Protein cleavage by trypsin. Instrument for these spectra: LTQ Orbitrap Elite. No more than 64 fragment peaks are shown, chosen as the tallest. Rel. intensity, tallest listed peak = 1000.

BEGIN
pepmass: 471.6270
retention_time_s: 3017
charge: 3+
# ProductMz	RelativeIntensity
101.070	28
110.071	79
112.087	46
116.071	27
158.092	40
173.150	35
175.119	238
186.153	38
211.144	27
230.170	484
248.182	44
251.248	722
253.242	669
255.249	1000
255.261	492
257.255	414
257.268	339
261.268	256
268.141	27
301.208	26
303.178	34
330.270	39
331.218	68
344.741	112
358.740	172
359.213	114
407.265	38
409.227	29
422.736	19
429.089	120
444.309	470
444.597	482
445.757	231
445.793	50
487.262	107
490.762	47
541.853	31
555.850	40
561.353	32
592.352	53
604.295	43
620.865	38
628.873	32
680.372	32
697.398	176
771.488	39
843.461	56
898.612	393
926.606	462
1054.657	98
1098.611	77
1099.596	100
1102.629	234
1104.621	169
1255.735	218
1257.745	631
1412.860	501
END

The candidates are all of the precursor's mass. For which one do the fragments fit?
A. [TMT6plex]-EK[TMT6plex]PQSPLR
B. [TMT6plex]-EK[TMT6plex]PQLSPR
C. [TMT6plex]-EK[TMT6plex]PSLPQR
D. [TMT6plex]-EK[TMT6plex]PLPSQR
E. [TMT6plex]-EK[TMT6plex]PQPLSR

(D)

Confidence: confident
Peak assignments:
- 1412.86: p
- 230.17: whole tag
- 926.61: b4
- 898.61: a4
- 175.12: y1
- 697.40: y6
- 358.74: b2++
- 359.21: b1
- 487.26: y4
- 1054.66: y7
- 331.22: a1
- 112.09: immonium R-NH3
- 158.09: y1-NH3
- 555.85: b6++
- 407.27: b3++
- 303.18: y2
- 680.37: y6-NH3
- 101.07: immonium Q